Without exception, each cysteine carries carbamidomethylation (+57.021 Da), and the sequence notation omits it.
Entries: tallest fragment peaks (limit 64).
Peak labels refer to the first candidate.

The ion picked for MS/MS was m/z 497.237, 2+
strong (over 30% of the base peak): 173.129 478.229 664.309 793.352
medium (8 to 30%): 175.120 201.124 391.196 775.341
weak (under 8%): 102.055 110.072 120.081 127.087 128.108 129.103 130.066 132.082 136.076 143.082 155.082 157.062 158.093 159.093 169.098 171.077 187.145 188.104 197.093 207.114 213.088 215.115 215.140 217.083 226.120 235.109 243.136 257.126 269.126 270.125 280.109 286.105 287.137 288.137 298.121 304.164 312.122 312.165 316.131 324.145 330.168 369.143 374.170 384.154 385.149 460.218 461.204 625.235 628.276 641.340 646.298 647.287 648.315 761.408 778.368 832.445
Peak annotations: {"y1+ +R": 175.120, "y2+ +E": 304.164, "y3+ +S": 391.196, "y4+ +S": 478.229, "y5+ +W": 664.309, "y6+ +E": 793.352, "b2+ +SL": 201.124, "b3+ +E": 330.168, "y1-NH3+": 158.093, "y2-NH3+": 287.137, "y3-NH3+": 374.170, "y4-H2O+": 460.218, "y4-NH3+": 461.204, "y5-H2O+": 646.298, "y5-NH3+": 647.287, "y5-NH3++": 324.145, "y6-H2O+": 775.341, "a2+": 173.129, "LE-CO internal": 215.140, "SE internal": 217.083, "LE internal": 243.136, "EW-CO internal": 288.137, "EW-H2O internal": 298.121, "EW internal": 316.131, "imm. E": 102.055, "imm. W": 159.093}
Top candidate: SLEWSSER
Estimated confidence: near certain
Modifications: none
Molecular formula: C42H64N12O16
Explained intensity: 82%
Bond coverage: 6 of 7
Species: Homo sapiens
Order taken from the database: S1-L2

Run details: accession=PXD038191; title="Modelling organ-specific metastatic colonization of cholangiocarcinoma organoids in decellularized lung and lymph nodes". The biological source of the sample is Homo sapiens. Experimental condition: material: decellularized lung tissue. The proteins were cleaved with trypsin. Which instrument and fragmentation? Orbitrap Fusion Lumos and HCD.